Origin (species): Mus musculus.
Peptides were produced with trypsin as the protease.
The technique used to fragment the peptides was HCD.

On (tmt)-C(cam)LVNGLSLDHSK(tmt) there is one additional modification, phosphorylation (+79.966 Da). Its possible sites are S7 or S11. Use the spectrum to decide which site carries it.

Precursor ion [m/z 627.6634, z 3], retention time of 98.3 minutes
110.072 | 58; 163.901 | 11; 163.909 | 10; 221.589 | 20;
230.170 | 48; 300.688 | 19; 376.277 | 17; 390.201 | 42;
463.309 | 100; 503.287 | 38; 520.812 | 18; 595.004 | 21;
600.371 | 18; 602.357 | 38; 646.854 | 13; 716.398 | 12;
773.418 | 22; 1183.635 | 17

When tested against y3(2+) at 300.688, y2 at 463.309 and y3 at 600.371, the placement at S7 holds and the placement at S11 does not. S7 is the modified position, so the peptide reads (tmt)-C(cam)LVNGLS(ph)LDHSK(tmt).

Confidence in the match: secure, 99%
Matched peaks: y1 376.277, y2 463.309, y3 600.371, y3(2+) 300.688, b1 390.201, b2 503.287, b3 602.357, b4 716.398, b5 773.418, b9-H3PO4 1183.635, precursor-H3PO4(3+) 595.004, H immonium 110.072, cleaved tag 230.170